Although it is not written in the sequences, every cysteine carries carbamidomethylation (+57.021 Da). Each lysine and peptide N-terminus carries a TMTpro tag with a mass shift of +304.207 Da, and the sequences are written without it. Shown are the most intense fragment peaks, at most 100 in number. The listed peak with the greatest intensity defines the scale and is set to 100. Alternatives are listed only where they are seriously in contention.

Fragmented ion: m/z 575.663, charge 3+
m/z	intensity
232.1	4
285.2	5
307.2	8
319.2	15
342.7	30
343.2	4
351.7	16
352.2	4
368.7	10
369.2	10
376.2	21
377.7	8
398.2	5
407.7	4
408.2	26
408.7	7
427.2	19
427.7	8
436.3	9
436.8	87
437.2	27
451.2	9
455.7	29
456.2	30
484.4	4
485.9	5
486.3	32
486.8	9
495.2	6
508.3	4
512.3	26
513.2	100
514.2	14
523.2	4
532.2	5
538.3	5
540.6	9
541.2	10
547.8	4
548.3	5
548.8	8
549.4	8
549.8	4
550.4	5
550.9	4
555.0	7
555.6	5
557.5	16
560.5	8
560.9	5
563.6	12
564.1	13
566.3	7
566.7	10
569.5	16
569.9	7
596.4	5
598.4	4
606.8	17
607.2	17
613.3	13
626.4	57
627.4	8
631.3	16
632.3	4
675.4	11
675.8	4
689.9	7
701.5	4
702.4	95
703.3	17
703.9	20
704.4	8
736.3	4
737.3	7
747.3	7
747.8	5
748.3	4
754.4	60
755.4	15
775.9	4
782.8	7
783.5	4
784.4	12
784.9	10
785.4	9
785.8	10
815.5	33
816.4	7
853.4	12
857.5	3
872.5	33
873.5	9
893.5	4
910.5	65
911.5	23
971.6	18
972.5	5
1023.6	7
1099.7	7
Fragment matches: 232.1 -> y2, 319.2 -> y3, 456.2 -> y4, 513.2 -> y5, 626.4 -> y6, 754.4 -> y7, 377.7 -> y7^2, 853.4 -> y8, 427.2 -> y8^2, 910.5 -> y9, 455.7 -> y9^2, 1023.6 -> y10, 547.8 -> y11^2, 675.4 -> y14^2, 376.2 -> b1, 631.3 -> b4, 702.4 -> b5, 815.5 -> b6, 872.5 -> b7, 436.8 -> b7^2, 971.6 -> b8, 486.3 -> b8^2, 1099.7 -> b9, 606.8 -> b10^2, 703.9 -> b12^2, 495.2 -> y5-18, 736.3 -> y7-18, 368.7 -> y7-18^2, 613.3 -> b4-18, 512.3 -> y10^2 or b3-18, 514.2 -> y5+i, 627.4 -> y6+i, 632.3 -> b4+i, 703.3 -> b5+i, 755.4 -> y7+i, 816.4 -> b6+i, 873.5 -> b7+i, 911.5 -> y9+i, 972.5 -> b8+i
Candidates:
1. APGTAIGVQLGHSGR - confident, 99%
PTMs: only the fixed ones
Calculated monoisotopic mass: 1723.9654 Da
Share of listed intensity explained: 66%
Backbone bonds with an ion: 11 of 14
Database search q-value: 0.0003
Precursor neutral mass: 1723.967 Da
Order not shown by the fragments: P2-T4, G14-R15

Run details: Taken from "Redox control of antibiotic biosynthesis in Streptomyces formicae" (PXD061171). The sample material stems from Streptomyces formicae. Sample conditions: material: whole-cell biomass; medium: SFM agar; time: 5 days growth. Protease used: trypsin. How were the spectra acquired? On Orbitrap Eclipse, using CID. Fragment tolerance: 0.5 m/z.